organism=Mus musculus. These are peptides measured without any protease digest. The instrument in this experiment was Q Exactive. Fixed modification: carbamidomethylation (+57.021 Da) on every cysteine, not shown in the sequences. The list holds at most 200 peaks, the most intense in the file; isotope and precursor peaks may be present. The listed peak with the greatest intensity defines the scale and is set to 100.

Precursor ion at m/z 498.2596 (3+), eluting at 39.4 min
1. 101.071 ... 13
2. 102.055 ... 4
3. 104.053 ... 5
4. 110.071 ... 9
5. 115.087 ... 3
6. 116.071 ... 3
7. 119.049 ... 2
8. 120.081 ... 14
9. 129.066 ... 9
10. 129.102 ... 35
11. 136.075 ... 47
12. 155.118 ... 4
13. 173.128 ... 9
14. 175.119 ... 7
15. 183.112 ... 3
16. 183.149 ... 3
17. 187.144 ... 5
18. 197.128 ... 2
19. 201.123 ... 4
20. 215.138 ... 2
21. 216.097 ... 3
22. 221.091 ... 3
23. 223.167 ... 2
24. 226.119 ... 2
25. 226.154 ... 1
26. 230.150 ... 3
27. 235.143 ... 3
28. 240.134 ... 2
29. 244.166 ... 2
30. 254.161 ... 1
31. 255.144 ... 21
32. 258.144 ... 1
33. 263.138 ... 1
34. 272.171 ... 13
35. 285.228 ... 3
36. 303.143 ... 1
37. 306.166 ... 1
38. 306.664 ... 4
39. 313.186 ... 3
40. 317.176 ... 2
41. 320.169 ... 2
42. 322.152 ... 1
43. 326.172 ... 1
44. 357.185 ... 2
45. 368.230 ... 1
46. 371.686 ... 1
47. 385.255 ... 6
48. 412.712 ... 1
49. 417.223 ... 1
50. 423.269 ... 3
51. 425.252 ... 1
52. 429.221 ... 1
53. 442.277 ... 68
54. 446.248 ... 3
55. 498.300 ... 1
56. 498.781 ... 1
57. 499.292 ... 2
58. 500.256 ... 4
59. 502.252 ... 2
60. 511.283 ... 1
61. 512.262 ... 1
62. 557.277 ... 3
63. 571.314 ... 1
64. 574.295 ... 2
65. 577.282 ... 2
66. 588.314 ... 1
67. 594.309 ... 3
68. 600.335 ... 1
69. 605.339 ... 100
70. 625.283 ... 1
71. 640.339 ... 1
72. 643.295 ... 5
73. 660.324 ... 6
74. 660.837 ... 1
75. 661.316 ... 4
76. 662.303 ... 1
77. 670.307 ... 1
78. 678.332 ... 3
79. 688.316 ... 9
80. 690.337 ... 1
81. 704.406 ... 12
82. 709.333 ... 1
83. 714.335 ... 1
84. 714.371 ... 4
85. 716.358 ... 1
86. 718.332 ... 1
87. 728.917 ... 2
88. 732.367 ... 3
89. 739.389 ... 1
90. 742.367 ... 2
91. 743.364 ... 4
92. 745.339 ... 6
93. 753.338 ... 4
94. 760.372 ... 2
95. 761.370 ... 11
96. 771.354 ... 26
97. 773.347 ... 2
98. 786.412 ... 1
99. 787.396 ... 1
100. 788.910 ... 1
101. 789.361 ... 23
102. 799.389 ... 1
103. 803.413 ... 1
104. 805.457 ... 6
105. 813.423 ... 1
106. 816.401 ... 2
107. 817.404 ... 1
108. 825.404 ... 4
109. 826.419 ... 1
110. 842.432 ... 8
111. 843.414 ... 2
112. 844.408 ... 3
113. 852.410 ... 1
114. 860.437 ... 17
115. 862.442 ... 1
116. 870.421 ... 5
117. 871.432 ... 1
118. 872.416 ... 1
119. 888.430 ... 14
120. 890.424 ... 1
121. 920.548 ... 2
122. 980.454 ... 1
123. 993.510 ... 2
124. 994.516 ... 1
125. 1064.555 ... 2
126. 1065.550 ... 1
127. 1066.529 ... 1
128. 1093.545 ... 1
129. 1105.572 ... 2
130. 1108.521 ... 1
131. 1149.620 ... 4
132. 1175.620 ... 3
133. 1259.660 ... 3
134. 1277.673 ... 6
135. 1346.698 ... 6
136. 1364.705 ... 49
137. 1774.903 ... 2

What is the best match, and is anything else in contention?
GASQRGMTVYGLPR
Estimated confidence: 99%
Could also be: none

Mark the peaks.
y1 (175.119) | y2 (272.171) | y3 (385.255) | y4 (442.277) | y5 (605.339) | y6 (704.406) | y7 (805.457) | y9 (993.510) | y10 (1149.620) | y11 (1277.673) | y12 (1364.705) | b2 (129.066) | b3 (216.097) | b5 (500.256) | b6 (557.277) | b7 (688.316) | b8 (789.361) | b9 (888.430) | b11 (1108.521) | y2-18 (254.161) | y2-17 (255.144) | y3-17 (368.230) | y4-17 (425.252) | y5-17 (588.314) | y11-18 (1259.660) | y12-18 (1346.698) | b7-18 (670.307) | b8-18 (771.354) | b9-18 (870.421) | a2 (101.071) | a7 (660.324) | a8 (761.370) | a9 (860.437) | internal-TV-28 (173.128) | internal-TV-18 (183.112) | internal-TV (201.123) | internal-YG (221.091) | internal-VY-28 (235.143) | internal-VY (263.138) | internal-SQRG (429.221) | Imm-M (104.053) | Imm-Y (136.075) | b9-18+i (871.432) | y9+i (994.516)